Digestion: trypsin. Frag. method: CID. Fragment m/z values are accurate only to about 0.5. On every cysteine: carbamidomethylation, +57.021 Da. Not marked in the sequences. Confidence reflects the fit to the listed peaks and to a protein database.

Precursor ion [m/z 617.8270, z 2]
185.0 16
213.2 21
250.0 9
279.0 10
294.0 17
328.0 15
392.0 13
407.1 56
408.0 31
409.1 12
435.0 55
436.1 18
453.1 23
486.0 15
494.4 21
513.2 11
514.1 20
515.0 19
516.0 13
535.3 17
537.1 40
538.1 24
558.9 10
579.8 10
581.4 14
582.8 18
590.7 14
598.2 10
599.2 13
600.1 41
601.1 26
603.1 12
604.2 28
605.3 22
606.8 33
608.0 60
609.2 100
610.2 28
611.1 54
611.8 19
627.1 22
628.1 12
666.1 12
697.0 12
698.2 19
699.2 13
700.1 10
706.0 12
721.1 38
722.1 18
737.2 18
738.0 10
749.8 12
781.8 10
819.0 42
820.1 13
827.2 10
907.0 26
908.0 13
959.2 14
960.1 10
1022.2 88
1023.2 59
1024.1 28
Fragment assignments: 294.0 [y2], 537.1 [y4], 608.0 [y5], 721.1 [y6], 1022.2 [y8], 328.0 [b3], 514.1 [b4], 627.1 [b5], 698.2 [b6], 827.2 [b7], 185.0 [a2], 486.0 [a4], 599.2 [a5], 722.1 [y6 13C], 1023.2 [y8 13C]
Candidates:
1) IVDWLAENFK (confidence 99%)
Molecular formula: C59H87N13O16; Mass error: +0.1 ppm; Matched intensity: 30%; Backbone bonds with an ion: 7 of 9; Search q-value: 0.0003; Observed mass: 1233.639 Da; Order not shown by the fragments: I1-V2, F9-K10